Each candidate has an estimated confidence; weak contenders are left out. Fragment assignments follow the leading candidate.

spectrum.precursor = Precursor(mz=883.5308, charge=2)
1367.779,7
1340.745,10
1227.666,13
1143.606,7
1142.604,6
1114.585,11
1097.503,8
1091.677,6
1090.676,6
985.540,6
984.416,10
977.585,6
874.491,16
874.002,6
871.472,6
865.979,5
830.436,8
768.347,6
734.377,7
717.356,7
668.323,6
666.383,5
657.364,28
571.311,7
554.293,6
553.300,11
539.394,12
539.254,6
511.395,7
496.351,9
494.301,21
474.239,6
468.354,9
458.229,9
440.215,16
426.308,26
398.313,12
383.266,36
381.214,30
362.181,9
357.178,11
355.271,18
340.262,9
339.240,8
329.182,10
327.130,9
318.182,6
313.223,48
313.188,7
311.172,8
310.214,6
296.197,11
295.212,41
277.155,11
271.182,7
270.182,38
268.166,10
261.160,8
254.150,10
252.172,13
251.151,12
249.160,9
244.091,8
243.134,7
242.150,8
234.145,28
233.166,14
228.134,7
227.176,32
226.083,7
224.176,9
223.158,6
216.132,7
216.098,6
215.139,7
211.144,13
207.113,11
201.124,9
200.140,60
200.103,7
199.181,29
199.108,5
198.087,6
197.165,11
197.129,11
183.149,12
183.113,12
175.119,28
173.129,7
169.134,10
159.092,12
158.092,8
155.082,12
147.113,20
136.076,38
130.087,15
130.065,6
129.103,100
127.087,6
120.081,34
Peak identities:
129.103  y1-H2O
200.140  b2
313.223  b3
295.212  b3-H2O
136.076  Imm-Y
120.081  Imm-F
381.214  y3
657.364  y5
234.145  y2
426.308  b4
494.301  y4
147.113  y1
355.271  int. KLI
130.087  y1-NH3
1227.666  y10
539.394  b5
398.313  a4
183.113  b2-NH3
357.178  int. LEN
1114.585  y9
296.197  b3-NH3
1340.745  y11
329.182  int. NTI
340.262  int. LII
458.229  int. LENT
468.354  int. KLII
311.172  int. NTI-H2O
216.132  y2-H2O
511.395  a5
1091.677  b10-H2O
985.540  y8
Candidate: AKLIILENTIYLFSK
Posterior probability: 0.99
Mods: none | Calculated mass: 1765.0390 Da | Error: +4.6 ppm | Backbone bonds with an ion: 11 of 14 | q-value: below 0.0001 | Organism: Homo sapiens | Neutral mass: 1765.047 Da | Residues whose order the peaks leave open: A1-K2, N8-I10

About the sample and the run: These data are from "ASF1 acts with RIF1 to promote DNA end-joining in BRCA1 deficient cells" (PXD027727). The sample is from Homo sapiens. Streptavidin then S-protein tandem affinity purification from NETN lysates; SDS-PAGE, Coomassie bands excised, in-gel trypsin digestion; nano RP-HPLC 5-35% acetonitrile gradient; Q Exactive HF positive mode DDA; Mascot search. The protein sample was treated with trypsin for digestion. Acquisition details: instrument Q Exactive HF, fragmentation HCD.